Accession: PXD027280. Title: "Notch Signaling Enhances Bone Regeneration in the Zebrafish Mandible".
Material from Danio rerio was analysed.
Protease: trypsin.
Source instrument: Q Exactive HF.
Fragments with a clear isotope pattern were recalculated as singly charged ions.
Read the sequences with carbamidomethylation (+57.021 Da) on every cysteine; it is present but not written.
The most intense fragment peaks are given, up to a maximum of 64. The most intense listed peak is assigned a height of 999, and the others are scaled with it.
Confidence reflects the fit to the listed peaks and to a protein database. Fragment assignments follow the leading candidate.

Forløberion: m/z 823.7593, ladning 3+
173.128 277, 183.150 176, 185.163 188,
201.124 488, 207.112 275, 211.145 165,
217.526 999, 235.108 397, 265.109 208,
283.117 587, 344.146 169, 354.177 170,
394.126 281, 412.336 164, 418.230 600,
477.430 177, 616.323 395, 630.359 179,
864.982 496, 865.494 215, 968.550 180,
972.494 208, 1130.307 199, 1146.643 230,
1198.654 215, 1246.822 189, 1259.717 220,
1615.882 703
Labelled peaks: 418.230 [y4], 1259.717 [y11], 630.359 [y11(2+)], 1615.882 [y15], 864.982 [y16(2+)], 235.108 [b2], 207.112 [a2], 344.146 [internal LDD], 394.126 [internal DDY]
Candidates: {"FSLDDYLGAVELDLHHLISPSK": "90%"}
Theoretical neutral mass: 2468.2587 Da
Error: -1.1 ppm
Explained intensity: 38%
Observed mass: 2468.256 Da
Order taken from the database: F1-S2, L3-Y6, G8-E11, L12-I18, S19-K22